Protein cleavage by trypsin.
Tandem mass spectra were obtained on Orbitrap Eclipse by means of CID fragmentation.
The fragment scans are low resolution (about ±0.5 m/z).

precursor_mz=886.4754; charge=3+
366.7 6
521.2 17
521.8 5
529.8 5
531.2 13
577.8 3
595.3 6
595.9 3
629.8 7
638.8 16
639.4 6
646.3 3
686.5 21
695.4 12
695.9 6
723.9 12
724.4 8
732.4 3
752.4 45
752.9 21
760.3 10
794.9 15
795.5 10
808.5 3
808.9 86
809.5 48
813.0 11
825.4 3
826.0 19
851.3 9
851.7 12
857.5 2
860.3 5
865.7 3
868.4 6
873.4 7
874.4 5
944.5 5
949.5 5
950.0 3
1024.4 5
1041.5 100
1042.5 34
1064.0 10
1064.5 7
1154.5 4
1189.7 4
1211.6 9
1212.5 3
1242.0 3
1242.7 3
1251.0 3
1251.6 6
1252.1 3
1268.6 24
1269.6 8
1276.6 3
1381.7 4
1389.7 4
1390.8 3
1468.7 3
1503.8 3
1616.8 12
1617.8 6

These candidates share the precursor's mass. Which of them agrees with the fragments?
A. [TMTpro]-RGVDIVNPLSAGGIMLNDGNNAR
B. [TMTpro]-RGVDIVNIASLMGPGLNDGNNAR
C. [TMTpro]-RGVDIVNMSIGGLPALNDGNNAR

Best fit: C
How many b and y ions match? 15 for A, 13 for B and 31 for C.

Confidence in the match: 0.99
Fragment matches:
531.2  y5
646.3  y6
760.3  y7
873.4  y8
1041.5  y10
521.2  y10^2
1154.5  y11
577.8  y11^2
1211.6  y12
1268.6  y13
1381.7  y14
1468.7  y15
732.4  b4
366.7  b4^2
529.8  b7^2
1189.7  b8
595.3  b8^2
1276.6  b9
638.8  b9^2
1389.7  b10
695.4  b10^2
723.9  b11^2
1503.8  b12
752.4  b12^2
1616.8  b13
808.9  b13^2
949.5  b16^2
1064.0  b18^2
1242.0  b22^2
1024.4  y10-NH3
1251.6  y13-NH3
686.5  b10-H2O^2
874.4  y8 M+1
1042.5  y10 M+1
1212.5  y12 M+1
1269.6  y13 M+1
1390.8  b10 M+1
1617.8  b13 M+1